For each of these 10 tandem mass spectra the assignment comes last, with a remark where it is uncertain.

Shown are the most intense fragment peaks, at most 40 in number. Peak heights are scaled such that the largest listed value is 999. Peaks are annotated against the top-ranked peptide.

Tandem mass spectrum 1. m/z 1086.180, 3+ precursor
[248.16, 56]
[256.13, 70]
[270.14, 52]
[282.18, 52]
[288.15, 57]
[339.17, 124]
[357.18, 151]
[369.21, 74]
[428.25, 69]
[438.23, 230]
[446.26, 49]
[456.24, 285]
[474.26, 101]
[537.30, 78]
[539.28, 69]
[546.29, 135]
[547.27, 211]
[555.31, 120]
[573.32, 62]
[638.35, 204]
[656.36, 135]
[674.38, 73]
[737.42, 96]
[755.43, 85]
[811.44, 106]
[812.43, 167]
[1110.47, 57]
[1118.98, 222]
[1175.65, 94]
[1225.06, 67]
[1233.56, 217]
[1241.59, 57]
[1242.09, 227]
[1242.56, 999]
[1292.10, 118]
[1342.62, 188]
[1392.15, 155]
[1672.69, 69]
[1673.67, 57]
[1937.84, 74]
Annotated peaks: 248.16 [y2] | 270.14 [b3-H2O] | 288.15 [b3] | 357.18 [b4-H2O] | 446.26 [a5] | 456.24 [b5-H2O] | 474.26 [b5] | 547.27 [y5] | 555.31 [b6-H2O] | 573.32 [b6] | 656.36 [b7-H2O] | 674.38 [b7] | 755.43 [b8-H2O] | 812.43 [y7] | 1233.56 [y22-H2O++] | 1242.56 [y22++] | 1292.10 [y23++] | 1342.62 [y24++] | 1392.15 [y25++]
Possible sequences:
1) SLSSVVTVPSSNFGTQTYTC(+57.02)NVDHKPSN(+0.98)TK: 40%
2) SLSSVVTVPSSN(+0.98)FGTQTYTC(+57.02)NVDHKPSNTK: 20%
3) SLSSVVTVPSSNFGTQTYTC(+57.02)N(+0.98)VDHKPSNTK: 15%
4) SLSSVVTVPSSNFGTQ(+0.98)TYTC(+57.02)NVDHKPSNTK: 15%
Observed mass: 3255.518 Da

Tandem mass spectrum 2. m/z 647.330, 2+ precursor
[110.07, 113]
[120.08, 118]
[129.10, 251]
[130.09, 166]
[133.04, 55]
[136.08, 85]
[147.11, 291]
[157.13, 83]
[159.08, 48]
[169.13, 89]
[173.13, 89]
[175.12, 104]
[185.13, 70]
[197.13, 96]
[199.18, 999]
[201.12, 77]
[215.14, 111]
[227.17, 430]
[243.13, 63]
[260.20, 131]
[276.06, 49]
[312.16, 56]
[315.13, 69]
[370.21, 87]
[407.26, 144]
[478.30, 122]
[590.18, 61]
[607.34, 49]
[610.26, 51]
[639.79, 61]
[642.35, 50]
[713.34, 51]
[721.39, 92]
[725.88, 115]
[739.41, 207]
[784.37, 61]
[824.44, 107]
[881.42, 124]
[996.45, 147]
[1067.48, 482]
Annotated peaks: 120.08 [immonium F] | 129.10 [y1-H2O] | 130.09 [y1-NH3] | 133.04 [immonium C(cam)] | 147.11 [y1] | 157.13 [int(LA-CO)] | 185.13 [int(LA)] | 199.18 [a2] | 227.17 [b2] | 260.20 [y2] | 276.06 [int(DC(+57.02))] | 315.13 [int(NEA)] | 407.26 [y3] | 478.30 [y4] | 607.34 [y5] | 721.39 [y6] | 881.42 [y7] | 996.45 [y8] | 1067.48 [y9]
Possible sequences:
1) LLADC(+57.02)NEAFIK: 99%
PTMs: carbamidomethylation on C5
Calculated monoisotopic mass: 1292.6435 Da
Explained intensity: 68%
Observed mass: 1292.645 Da

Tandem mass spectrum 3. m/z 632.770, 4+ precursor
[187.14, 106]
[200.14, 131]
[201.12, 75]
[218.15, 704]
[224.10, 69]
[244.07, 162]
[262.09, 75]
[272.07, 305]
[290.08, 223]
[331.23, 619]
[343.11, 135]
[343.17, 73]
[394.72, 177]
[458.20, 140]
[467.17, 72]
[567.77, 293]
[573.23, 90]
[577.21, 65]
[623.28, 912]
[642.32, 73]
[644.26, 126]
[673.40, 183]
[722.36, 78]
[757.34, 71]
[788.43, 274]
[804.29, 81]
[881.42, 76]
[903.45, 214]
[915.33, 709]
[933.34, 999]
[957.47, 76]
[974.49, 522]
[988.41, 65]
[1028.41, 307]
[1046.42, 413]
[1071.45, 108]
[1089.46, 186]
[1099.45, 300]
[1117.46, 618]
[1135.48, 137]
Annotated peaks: 200.14 [y2-H2O] | 201.12 [y2-NH3] | 218.15 [y2] | 262.09 [int(EC(+57.02)-CO)] | 272.07 [int(EC(+57.02)-H2O)] | 290.08 [int(EC(+57.02))] | 331.23 [y3] | 343.17 [int(DRA)] | 394.72 [y7++] | 458.20 [int(ADDR)] | 567.77 [y10++] | 623.28 [y11-H2O++] | 673.40 [y6] | 788.43 [y7] | 903.45 [y8] | 957.47 [y9-NH3] | 974.49 [y9]
Possible sequences:
1) (+42.01)-HTEC(+57.02)C(+57.02)HGDLLEC(+57.02)ADDRADLAK: 90%
PTMs: acetylation on the N-terminus, carbamidomethylation on C4, carbamidomethylation on C5 and carbamidomethylation on C12
Calculated monoisotopic mass: 2527.0526 Da
Explained intensity: 50%
Observed mass: 2527.051 Da

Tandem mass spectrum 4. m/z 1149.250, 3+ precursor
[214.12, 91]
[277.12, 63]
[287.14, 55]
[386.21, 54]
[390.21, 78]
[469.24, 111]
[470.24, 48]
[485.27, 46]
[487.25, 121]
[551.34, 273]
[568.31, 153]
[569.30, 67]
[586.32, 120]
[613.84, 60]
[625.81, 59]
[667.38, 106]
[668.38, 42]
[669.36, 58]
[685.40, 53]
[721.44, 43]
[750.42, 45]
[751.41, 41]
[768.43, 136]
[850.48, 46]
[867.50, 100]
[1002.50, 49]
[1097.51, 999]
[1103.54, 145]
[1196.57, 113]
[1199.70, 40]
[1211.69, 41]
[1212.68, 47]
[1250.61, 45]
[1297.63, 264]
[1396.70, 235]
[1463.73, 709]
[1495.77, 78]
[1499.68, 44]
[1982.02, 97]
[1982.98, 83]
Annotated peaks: 287.14 [int(TNA)] | 386.21 [int(VTNA)] | 390.21 [y3] | 1097.51 [y9] | 1196.57 [y10] | 1297.63 [y11] | 1396.70 [y12] | 1495.77 [y13] | 1982.02 [y18]
Possible sequences:
1) TKMKEIAEAYLGKTVTNAVVTVPAYFNDSQR selected as M+1: 35%
2) TKMKEIAEAYLGKTVTN(+0.98)AVVTVPAYFNDSQR: 25%
Observed mass: 3444.728 Da (M+1 peak)

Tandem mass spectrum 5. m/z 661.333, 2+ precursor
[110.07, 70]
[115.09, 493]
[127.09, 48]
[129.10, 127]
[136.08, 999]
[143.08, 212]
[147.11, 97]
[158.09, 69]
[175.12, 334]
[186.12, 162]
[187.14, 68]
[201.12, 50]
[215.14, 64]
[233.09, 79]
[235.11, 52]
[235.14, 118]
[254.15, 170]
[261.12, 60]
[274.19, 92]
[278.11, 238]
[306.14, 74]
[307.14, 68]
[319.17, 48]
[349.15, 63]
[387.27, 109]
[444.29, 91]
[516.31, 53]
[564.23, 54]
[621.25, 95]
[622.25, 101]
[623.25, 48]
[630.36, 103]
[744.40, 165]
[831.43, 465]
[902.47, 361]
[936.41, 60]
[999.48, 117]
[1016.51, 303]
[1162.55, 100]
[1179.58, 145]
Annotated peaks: 115.09 [a1] | 136.08 [immonium Y] | 143.08 [b1] | 158.09 [y1-NH3] | 175.12 [y1] | 274.19 [y2] | 278.11 [int(YN)] | 306.14 [b2] | 349.15 [int(YNA)] | 387.27 [y3] | 516.31 [y4] | 630.36 [y5] | 744.40 [y6] | 831.43 [y7] | 902.47 [y8] | 999.48 [y9-NH3] | 1016.51 [y9] | 1162.55 [y10-NH3] | 1179.58 [y10]
Possible sequences:
1) (+43.01)-VYNASNNELVR: 99%
PTMs: carbamylation on the N-terminus
Calculated monoisotopic mass: 1320.6422 Da
Explained intensity: 72%
Observed mass: 1320.651 Da

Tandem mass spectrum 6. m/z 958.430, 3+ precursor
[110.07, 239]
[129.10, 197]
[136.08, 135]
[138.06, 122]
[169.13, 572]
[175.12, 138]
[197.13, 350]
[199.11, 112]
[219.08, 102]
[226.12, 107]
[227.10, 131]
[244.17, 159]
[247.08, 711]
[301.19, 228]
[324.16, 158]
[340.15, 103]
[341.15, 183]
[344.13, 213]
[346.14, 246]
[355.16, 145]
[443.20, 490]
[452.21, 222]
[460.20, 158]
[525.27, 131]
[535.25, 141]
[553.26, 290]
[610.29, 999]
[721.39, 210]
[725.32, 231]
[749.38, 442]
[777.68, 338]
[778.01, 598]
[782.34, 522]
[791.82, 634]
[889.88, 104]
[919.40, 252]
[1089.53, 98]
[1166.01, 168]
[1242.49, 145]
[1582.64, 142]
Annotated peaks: 110.07 [immonium H] | 136.08 [immonium Y] | 175.12 [y1] | 460.20 [y8++] | 610.29 [y5] | 725.32 [y6] | 782.34 [y7] | 919.40 [y8] | 1242.49 [y10]
Possible sequences:
1) HSEAAPTEQTPVVRQC(+57.02)YHGN(+0.98)GQSYR: 90%
PTMs: carbamidomethylation on C16 and deamidation on N20
Calculated monoisotopic mass: 2872.2947 Da
Explained intensity: 26%
Observed mass: 2872.268 Da

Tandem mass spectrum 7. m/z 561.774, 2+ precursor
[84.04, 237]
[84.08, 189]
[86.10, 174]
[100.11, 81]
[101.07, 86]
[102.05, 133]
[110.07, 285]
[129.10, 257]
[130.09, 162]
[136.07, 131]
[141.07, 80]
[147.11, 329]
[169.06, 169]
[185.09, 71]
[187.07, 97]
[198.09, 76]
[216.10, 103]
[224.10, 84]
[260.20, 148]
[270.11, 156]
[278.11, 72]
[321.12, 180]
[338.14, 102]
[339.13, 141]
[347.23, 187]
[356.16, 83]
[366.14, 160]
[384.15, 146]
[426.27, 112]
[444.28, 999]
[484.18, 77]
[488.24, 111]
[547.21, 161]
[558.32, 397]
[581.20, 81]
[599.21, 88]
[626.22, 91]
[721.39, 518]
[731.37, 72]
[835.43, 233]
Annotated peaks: 84.08 [immonium K-NH3] | 86.10 [immonium L/I] | 129.10 [y1-H2O] | 130.09 [y1-NH3] | 136.07 [immonium Y] | 147.11 [y1] | 169.06 [b2-H2O] | 185.09 [int(PS)] | 187.07 [b2] | 198.09 [int(TN-H2O)] | 216.10 [int(TN)] | 260.20 [y2] | 270.11 [b3-H2O] | 278.11 [int(NY)] | 347.23 [y3] | 384.15 [b4-H2O] | 426.27 [y4-H2O] | 444.28 [y4] | 547.21 [b5-H2O] | 558.32 [y5] | 721.39 [y6] | 835.43 [y7]
Possible sequences:
1) (+42.01)-GSTNYNPSLK: 99%
PTMs: acetylation on the N-terminus
Calculated monoisotopic mass: 1121.5353 Da
Explained intensity: 69%
Observed mass: 1121.533 Da

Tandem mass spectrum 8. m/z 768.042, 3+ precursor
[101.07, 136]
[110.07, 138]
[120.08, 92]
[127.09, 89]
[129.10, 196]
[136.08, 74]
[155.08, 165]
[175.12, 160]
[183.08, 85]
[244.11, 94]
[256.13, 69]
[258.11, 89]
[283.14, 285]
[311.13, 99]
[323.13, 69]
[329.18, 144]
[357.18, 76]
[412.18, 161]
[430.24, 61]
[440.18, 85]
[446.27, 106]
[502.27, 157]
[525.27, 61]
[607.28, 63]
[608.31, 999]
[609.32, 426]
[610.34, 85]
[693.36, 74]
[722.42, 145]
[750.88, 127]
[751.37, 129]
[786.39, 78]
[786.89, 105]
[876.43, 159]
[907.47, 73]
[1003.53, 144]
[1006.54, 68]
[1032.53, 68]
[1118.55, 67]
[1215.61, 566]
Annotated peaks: 101.07 [immonium Q] | 110.07 [immonium H] | 136.08 [immonium Y] | 175.12 [y1] | 258.11 [int(QE)] | 430.24 [y7++] | 446.27 [y4] | 502.27 [y9++] | 607.28 [int(PDSGHL)] | 608.31 [y11++] | 693.36 [y13++] | 722.42 [y6] | 1003.53 [y9] | 1118.55 [y10] | 1215.61 [y11]
Possible sequences:
1) (+42.01)-M(+15.99)TAQELANGIPDSGHLYASIR: 90%
PTMs: acetylation on the N-terminus and oxidation on M1
Calculated monoisotopic mass: 2301.1059 Da
Explained intensity: 49%
Observed mass: 2301.104 Da

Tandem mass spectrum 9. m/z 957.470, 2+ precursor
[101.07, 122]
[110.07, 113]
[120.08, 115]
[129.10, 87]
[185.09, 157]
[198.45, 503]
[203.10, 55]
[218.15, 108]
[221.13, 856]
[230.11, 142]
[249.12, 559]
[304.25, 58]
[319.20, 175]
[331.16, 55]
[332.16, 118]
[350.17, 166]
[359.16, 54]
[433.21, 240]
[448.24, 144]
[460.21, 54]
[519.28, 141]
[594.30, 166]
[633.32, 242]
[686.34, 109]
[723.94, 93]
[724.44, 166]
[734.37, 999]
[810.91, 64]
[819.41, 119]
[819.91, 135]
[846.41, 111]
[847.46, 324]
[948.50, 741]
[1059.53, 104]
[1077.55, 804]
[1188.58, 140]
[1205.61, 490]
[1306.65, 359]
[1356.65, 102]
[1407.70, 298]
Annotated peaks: 101.07 [immonium Q] | 120.08 [immonium F] | 129.10 [y1-H2O] | 185.09 [int(TT-H2O)] | 203.10 [int(TT)] | 218.15 [y2] | 221.13 [int(TF-CO)] | 230.11 [int(TQ)] | 249.12 [int(TF)] | 319.20 [y3] | 331.16 [int(TTQ)] | 332.16 [int(TFT-H2O)] | 350.17 [int(TFT)] | 359.16 [int(TQE)] | 448.24 [y4] | 460.21 [int(TTQE)] | 519.28 [y5] | 594.30 [y11-H2O++] | 633.32 [y6] | 734.37 [y7] | 819.41 [b7-H2O] | 847.46 [y8] | 948.50 [y9] | 1059.53 [y10-H2O] | 1077.55 [y10] | 1188.58 [y11-NH3] | 1205.61 [y11] | 1306.65 [y12] | 1407.70 [y13]
Possible sequences:
1) (+43.01)-SKTFTTQETITNAETAK: 80%
2) SK(+43.01)TFTTQETITNAETAK: 10%
Observed mass: 1912.925 Da

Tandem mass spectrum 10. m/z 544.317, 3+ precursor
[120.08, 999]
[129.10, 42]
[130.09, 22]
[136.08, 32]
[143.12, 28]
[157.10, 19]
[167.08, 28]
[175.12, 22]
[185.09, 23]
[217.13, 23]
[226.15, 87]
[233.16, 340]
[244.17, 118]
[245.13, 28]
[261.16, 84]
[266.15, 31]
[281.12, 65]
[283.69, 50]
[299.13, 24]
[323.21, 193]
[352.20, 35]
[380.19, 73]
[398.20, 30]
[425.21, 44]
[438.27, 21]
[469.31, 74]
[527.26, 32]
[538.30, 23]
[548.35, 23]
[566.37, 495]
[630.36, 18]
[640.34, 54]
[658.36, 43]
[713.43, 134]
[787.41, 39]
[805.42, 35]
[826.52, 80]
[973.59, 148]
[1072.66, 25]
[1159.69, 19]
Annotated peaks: 120.08 [immonium F] | 129.10 [y1-H2O] | 130.09 [y1-NH3] | 157.10 [int(PS-CO)] | 167.08 [int(PS-H2O)] | 185.09 [int(PS)] | 217.13 [int(FP-CO)] | 226.15 [y2-H2O] | 233.16 [a2] | 244.17 [y2] | 245.13 [int(FP)] | 261.16 [b2] | 283.69 [y5++] | 299.13 [int(GGPS)] | 323.21 [int(PPK)] | 469.31 [y4] | 566.37 [y5] | 630.36 [a7] | 640.34 [b7-H2O] | 658.36 [b7] | 713.43 [y6] | 787.41 [b8-H2O] | 805.42 [b8] | 826.52 [y7] | 973.59 [y8] | 1072.66 [y9] | 1159.69 [y10]
Possible sequences:
1) FLGGPSVFLFPPKPK: 99%
PTMs: none
Calculated monoisotopic mass: 1629.9283 Da
Explained intensity: 88%
Observed mass: 1629.929 Da

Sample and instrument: Organism(s): Homo sapiens. The experiment used HCD for fragmentation.